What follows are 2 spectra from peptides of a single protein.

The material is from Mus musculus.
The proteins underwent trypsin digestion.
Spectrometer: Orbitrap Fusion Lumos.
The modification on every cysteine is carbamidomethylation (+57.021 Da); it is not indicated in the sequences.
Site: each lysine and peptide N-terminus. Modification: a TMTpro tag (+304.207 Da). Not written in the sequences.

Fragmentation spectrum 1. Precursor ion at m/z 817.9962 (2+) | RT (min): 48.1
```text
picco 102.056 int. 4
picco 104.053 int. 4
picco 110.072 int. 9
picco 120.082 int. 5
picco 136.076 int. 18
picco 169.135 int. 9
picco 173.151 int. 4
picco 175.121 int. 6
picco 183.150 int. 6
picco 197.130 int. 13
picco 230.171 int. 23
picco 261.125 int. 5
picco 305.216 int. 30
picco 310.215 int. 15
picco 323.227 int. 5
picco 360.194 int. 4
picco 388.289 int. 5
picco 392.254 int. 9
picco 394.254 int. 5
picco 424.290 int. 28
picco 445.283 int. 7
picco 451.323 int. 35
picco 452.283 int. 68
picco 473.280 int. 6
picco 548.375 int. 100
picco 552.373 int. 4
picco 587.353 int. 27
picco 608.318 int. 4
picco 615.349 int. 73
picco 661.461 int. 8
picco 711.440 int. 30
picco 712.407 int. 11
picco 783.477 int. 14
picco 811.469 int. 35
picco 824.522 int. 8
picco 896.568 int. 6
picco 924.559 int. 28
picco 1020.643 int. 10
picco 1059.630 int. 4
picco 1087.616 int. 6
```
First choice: FYPVLYPK
ID confidence: high, 99%
Other contenders: none in contention
Assigned peaks:
m/z 451.323: y1
m/z 548.375: y2
m/z 711.440: y3
m/z 824.522: y4
m/z 1020.643: y6
m/z 452.283: b1
m/z 615.349: b2
m/z 712.407: b3
m/z 811.469: b4
m/z 924.559: b5
m/z 1087.616: b6
m/z 424.290: a1
m/z 587.353: a2
m/z 783.477: a4
m/z 1059.630: a6
m/z 169.135: internal PV-CO
m/z 197.130: internal PV
m/z 261.125: internal YP
m/z 310.215: internal PVL
m/z 360.194: internal YPV
m/z 473.280: internal YPVL
m/z 120.082: imm F
m/z 136.076: imm Y
m/z 305.216: tag ion

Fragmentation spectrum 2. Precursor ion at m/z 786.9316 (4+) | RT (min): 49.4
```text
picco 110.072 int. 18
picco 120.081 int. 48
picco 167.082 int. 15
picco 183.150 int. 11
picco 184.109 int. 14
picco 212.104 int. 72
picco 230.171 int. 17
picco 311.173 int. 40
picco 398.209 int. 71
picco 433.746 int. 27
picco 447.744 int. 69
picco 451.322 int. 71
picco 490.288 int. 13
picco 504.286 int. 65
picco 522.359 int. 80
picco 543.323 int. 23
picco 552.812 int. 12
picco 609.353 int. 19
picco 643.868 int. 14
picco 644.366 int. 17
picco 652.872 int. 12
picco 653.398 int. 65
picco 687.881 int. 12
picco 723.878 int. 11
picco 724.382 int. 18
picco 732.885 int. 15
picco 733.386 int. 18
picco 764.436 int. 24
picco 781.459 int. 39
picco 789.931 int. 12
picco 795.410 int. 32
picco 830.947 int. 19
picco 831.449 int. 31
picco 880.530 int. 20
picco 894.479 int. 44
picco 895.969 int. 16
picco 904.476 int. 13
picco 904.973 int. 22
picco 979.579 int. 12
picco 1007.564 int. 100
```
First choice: THHDVIPISCLTEFPNVVQMAK
ID confidence: high, 99%
Other contenders: none in contention
Assigned peaks:
m/z 451.322: y1
m/z 522.359: y2
m/z 653.398: y3
m/z 781.459: y4
m/z 880.530: y5
m/z 543.323: b2
m/z 795.410: b4
m/z 398.209: b4++
m/z 894.479: b5
m/z 447.744: b5++
m/z 1007.564: b6
m/z 504.286: b6++
m/z 552.812: b7++
m/z 609.353: b8++
m/z 652.872: b9++
m/z 732.885: b10++
m/z 904.476: b13++
m/z 764.436: y4-NH3
m/z 643.868: b9-H2O++
m/z 723.878: b10-H2O++
m/z 830.947: b12-H2O++
m/z 184.109: internal PN-CO
m/z 212.104: internal PN
m/z 311.173: internal PNV
m/z 110.072: imm H
m/z 120.081: imm F
m/z 644.366: b9-H2O++ isotope
m/z 724.382: b10-H2O++ isotope
m/z 733.386: b10++ isotope
m/z 831.449: b12-H2O++ isotope
m/z 904.973: b13++ isotope

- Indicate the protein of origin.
  Rap1 GTPase-activating protein 1 (Rap1gap, A2ALS5).

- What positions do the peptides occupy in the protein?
  THHDVIPISCLTEFPNVVQMAK (137-158), FYPVLYPK (169-176).

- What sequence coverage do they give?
  covered=30; length=663 residues; coverage=5%